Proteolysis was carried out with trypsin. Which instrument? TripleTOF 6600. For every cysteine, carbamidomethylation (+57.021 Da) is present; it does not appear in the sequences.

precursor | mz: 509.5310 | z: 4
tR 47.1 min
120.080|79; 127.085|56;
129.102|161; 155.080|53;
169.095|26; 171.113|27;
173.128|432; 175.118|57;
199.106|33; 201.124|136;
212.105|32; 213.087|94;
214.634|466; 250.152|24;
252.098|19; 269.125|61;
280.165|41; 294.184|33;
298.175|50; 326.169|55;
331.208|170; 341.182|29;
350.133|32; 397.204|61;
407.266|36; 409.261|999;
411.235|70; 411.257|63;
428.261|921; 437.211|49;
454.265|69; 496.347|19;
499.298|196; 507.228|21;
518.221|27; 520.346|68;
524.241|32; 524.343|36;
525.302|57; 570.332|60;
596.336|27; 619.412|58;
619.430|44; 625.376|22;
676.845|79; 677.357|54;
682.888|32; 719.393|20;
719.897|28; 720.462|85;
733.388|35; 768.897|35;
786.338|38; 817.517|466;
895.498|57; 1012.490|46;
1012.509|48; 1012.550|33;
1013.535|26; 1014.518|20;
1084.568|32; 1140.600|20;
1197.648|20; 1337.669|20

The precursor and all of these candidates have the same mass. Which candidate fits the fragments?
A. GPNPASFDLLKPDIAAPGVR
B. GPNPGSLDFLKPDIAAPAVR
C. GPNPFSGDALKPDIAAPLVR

Choice A (GPNPASFDLLKPDIAAPGVR). The b and y ion matches total 20 for A, 3 for B and 4 for C.

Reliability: secure, 99%
Ions assigned:
  120.080 immonium F
  127.085 a2
  155.080 b2
  169.095 internal PA
  175.118 y1
  212.105 internal PN
  213.087 internal PD
  214.634 y4++
  250.152 y5++
  252.098 b3-NH3
  269.125 b3
  326.169 internal PDI
  331.208 y3
  341.182 internal KPD
  350.133 internal SFD
  397.204 internal PDIA
  411.235 y4-NH3
  428.261 y4
  437.211 b5
  454.265 internal LKPD
  499.298 y5
  518.221 internal PASFD
  524.241 b6
  570.332 y6
  625.376 y12++
  676.845 b13++
  677.357 b13++ M+1
  682.888 y13++
  733.388 b14++
  768.897 b15++
  786.338 b8
  895.498 y9
  1012.509 b10
  1140.600 b11